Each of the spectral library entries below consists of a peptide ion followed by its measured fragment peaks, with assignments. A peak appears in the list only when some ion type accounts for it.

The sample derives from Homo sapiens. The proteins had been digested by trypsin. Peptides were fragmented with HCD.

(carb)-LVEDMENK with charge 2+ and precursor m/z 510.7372
72.082,0.60 [V immonium];
84.045,0.09 [E-18 immonium];
84.081,0.18 [K-17 immonium];
86.097,0.83 [L/I immonium];
102.055,0.09 [E immonium];
104.053,0.08 [M immonium];
129.102,1.00 [a1];
130.086,0.09 [y1-17];
147.113,0.12 [y1];
157.097,0.64 [b1];
201.125,0.06 [internal VE-28];
219.080,0.03 [internal DM-28];
228.171,0.03 [a2];
229.118,0.04 [internal VE];
244.130,0.05 [y2-17];
245.077,0.08 [internal ED];
247.075,0.04 [internal DM];
256.165,0.05 [b2];
261.091,0.06 [internal ME];
261.155,0.24 [y2];
344.145,0.07 [internal VED];
358.106,0.07 [internal EDM-18];
372.187,0.09 [y3-18];
375.134,0.03 [internal MEN];
376.116,0.06 [internal EDM];
390.199,0.06 [y3];
521.241,0.09 [y4];
636.260,0.07 [y5];
747.295,0.03 [y6-18];
765.307,0.15 [y6];
864.371,0.05 [y7]
Reliability: 0.99

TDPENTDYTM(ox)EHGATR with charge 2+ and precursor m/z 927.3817
175.118,0.03 [y1];
189.086,0.03 [a2];
199.107,0.06 [internal PE-28];
217.081,0.01 [b2];
227.102,0.15 [internal PE];
276.166,0.06 [y2];
341.145,0.15 [internal PEN];
347.202,0.04 [y3];
404.224,0.22 [y4];
442.192,0.06 [internal PENT];
443.178,0.03 [b4];
539.209,0.03 [b5-18];
540.194,0.04 [b5-17];
541.287,0.14 [y5];
557.220,0.17 [b5];
598.749,0.01 [y10(2+)];
640.258,0.03 [b6-18];
649.279,0.01 [y11(2+)];
658.267,0.04 [b6];
670.326,0.09 [y6];
674.297,0.05 [y12-64(2+)];
697.788,0.03 [y12-17(2+)];
706.297,0.10 [y12(2+)];
753.362,0.05 [y7-64];
761.813,0.02 [y13-18(2+)];
770.820,0.02 [y13(2+)];
787.346,0.43 [y14-64(2+)];
810.339,0.18 [y14-18(2+)];
810.838,0.21 [y14-17(2+)];
817.365,0.08 [y7];
819.345,1.00 [y14(2+)];
854.405,0.08 [y8-64];
895.383,0.14 [precursor-64(2+)];
918.400,0.17 [y8];
918.880,0.09 [precursor-17(2+)];
936.352,0.01 [b8];
1017.471,0.09 [y9-64];
1081.472,0.17 [y9];
1132.500,0.08 [y10-64];
1196.499,0.17 [y10];
1297.549,0.10 [y11];
1347.591,0.06 [y12-64];
1411.600,0.08 [y12];
1540.646,0.03 [y13];
1637.682,0.01 [y14]
Reliability: 0.99